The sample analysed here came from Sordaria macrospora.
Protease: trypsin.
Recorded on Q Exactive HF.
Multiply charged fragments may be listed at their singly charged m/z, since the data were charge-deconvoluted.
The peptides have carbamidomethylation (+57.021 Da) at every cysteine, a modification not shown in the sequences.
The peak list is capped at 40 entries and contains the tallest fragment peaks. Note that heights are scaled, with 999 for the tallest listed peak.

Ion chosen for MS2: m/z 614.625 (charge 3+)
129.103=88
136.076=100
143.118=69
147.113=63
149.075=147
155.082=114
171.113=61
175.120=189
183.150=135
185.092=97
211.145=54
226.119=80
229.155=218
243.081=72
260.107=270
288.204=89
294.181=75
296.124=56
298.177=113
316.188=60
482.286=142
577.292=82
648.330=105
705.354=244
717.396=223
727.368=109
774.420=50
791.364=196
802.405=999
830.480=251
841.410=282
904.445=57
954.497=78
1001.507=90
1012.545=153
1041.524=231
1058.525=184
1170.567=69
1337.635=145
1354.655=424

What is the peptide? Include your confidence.
1. MQLDPSESINNMGHLR | 99%

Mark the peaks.
- 175.120: y1
- 243.081: b2-17
- 260.107: b2
- 288.204: y2
- 482.286: y4
- 727.368: y6
- 841.410: y7
- 954.497: y8
- 1041.524: y9
- 1170.567: y10
- 1337.635: y12-17
- 1354.655: y12

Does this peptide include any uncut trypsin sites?
Zero.

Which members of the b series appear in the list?
b2.

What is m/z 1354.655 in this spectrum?
m/z 1354.655 corresponds to y12, i.e. the last 12 residues (PSESINNMGHLR), charge 1+.

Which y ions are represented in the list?
y1, y2, y4, y6, y7, y8, y9, y10 and y12.